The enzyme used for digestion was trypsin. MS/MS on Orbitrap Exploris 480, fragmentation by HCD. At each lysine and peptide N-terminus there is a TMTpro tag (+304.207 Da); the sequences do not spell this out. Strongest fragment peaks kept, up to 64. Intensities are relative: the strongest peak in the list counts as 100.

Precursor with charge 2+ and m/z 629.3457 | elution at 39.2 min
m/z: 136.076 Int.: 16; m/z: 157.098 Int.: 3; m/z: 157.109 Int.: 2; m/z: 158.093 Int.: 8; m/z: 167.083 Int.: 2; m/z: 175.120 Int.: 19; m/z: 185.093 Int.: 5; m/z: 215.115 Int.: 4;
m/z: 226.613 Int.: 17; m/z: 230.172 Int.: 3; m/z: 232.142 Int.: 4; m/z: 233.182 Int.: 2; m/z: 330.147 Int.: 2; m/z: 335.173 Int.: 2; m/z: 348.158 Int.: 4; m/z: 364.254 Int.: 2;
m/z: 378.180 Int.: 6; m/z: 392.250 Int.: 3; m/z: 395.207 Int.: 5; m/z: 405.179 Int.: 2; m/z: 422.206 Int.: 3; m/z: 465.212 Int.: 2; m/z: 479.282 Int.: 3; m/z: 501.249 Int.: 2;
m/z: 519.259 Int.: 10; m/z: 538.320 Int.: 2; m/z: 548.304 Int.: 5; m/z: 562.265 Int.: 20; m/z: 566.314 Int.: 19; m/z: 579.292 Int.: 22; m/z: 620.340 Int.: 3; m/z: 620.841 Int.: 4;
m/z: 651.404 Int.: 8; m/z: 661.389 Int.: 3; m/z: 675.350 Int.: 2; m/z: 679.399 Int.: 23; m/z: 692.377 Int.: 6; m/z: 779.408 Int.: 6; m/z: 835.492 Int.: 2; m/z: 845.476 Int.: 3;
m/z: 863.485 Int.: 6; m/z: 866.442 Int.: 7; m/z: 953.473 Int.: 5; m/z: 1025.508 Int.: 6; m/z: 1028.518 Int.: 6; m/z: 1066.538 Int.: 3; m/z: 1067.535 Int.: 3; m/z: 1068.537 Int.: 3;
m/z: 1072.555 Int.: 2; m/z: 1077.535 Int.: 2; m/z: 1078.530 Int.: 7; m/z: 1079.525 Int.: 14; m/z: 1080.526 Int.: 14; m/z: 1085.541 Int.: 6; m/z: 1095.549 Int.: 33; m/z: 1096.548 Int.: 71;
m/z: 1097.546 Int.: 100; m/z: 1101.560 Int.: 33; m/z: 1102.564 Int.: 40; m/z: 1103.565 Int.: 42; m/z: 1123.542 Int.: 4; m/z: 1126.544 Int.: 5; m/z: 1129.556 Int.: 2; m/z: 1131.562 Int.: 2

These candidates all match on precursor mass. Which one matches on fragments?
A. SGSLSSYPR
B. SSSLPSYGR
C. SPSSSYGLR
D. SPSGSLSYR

Choice B, SSSLPSYGR. For the b and y ions, the match counts are 3 for A, 12 for B, 3 for C and 3 for D.

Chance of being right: 99%
Fragment annotation:
136.076 → imm. Y
157.109 → y1-H2O
158.093 → y1-NH3
175.120 → y1
215.115 → y2-NH3
232.142 → y2
330.147 → int PSY-H2O
348.158 → int PSY
364.254 → a1
378.180 → y3-NH3
392.250 → b1
395.207 → y3
405.179 → int PSYG
465.212 → y4-NH3
479.282 → b2
538.320 → a3
548.304 → b3-H2O
562.265 → y5-NH3
566.314 → b3
579.292 → y5
620.340 → parent-H2O(2+)
620.841 → parent-H2O(2+)+i
651.404 → a4
661.389 → b4-H2O
675.350 → y6-NH3
679.399 → b4
692.377 → y6
779.408 → y7
835.492 → a6
845.476 → b6-H2O
863.485 → b6
866.442 → y8